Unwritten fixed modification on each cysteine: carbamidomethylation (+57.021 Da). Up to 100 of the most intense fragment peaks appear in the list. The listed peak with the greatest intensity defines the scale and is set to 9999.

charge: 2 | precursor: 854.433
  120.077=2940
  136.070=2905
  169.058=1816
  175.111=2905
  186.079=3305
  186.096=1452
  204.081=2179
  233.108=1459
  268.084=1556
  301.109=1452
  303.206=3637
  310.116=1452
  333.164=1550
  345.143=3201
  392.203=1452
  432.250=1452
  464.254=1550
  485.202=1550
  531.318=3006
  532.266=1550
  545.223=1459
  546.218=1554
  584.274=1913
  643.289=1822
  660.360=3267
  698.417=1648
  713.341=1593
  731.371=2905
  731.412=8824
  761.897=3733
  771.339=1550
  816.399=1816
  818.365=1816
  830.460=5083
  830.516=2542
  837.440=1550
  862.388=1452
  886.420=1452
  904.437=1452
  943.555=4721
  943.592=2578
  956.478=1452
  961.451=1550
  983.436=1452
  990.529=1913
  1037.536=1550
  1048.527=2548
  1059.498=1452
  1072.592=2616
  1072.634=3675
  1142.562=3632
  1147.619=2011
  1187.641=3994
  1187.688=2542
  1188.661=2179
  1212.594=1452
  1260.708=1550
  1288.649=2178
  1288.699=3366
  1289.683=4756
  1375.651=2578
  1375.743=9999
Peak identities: 169.06 (b2-NH3); 432.25 (y3); 531.32 (y4); 660.36 (y5); 731.41 (y6); 761.90 (y13(2+)); 830.46 (y7); 943.56 (y8); 1072.59 (y9); 1187.64 (y10); 1288.70 (y11)
Best hit: GQFSTDELVAEVEKR
Assignment confidence: secure
Chemical formula: C73H118N20O27; Explained intensity: 27%; Backbone bonds with an ion: 10 of 14; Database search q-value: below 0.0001; Precursor neutral mass: 1706.851 Da; Order not shown by the fragments: G1-Q2, F3-S4, E13-R15

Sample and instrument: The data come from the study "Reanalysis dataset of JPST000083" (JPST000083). The analysed material came from Homo sapiens. Conditions of this sample: strain: 414C2 induced pluripotent stem cell line; material: cells. Enzyme: trypsin. Which instrument? TripleTOF 5600.